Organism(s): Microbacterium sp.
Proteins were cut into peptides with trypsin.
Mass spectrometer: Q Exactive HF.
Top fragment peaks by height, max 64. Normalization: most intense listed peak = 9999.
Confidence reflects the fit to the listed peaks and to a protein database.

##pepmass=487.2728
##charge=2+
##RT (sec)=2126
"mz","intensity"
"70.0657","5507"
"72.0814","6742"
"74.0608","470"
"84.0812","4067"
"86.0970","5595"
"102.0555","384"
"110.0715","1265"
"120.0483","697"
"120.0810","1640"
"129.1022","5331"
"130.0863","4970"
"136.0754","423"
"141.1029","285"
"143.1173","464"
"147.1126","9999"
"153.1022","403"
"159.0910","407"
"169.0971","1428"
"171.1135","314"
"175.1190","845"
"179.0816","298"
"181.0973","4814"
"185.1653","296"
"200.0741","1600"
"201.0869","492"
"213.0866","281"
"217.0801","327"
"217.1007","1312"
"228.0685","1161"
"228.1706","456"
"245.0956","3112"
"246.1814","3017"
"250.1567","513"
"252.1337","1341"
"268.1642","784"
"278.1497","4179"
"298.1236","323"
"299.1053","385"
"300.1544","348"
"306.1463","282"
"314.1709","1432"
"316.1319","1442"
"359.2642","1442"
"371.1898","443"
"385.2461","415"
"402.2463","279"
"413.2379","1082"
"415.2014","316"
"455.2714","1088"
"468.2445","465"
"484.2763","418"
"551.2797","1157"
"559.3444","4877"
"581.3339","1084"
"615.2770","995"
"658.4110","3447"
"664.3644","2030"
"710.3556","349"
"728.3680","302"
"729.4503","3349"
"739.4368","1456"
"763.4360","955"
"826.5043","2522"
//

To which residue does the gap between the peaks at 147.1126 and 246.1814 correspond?
The separation is 99.0688, consistent with valine (V) at residue mass 99.0684.

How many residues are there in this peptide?
The peptide is 9 residues long.

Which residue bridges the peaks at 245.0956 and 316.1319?
It works out to 71.0363, which fits alanine (A) (residue mass 71.0371).

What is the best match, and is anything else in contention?
M(ox)PAVAELVK
Chance of being right: 0.99

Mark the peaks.
70.07 [Imm-P], 72.08 [Imm-V], 84.08 [Imm-K-NH3], 86.10 [Imm-L/I], 102.06 [Imm-E], 120.05 [a_1], 129.10 [y_1-H2O], 130.09 [y_1-NH3], 141.10 [internal PA-CO], 143.12 [internal AV-CO], 147.11 [y_1], 169.10 [internal PA], 171.11 [internal AV], 181.10 [b_2-CH4SO], 201.09 [internal AE], 217.10 [a_2], 228.17 [y_2-H2O], 245.10 [b_2], 246.18 [y_2], 252.13 [b_3-CH4SO], 268.16 [internal PAV], 298.12 [b_3-H2O], 300.15 [internal VAE], 314.17 [internal AEL], 316.13 [b_3], 359.26 [y_3], 371.19 [internal AVAE], 413.24 [internal VAEL], 415.20 [b_4], 455.27 [precursor-CH4SO^2], 468.24 [internal PAVAE], 551.28 [b_6-CH4SO], 559.34 [y_5], 615.28 [b_6], 658.41 [y_6], 664.36 [b_7-CH4SO], 710.36 [b_7-H2O], 728.37 [b_7], 729.45 [y_7], 763.44 [b_8-CH4SO], 826.50 [y_8]

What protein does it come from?
Chaperone protein DnaK (dnaK, A0A4Y3QNS4, Microbacterium testaceum), residues 322 to 330; it is shared, with other genes numbering 2.

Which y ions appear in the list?
y1, y2, y3, y5, y6, y7 and y8.

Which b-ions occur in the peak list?
b2, b3, b4, b6 and b7.

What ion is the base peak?
m/z 147.1126 = y_1; the last residue (K), charge 1+.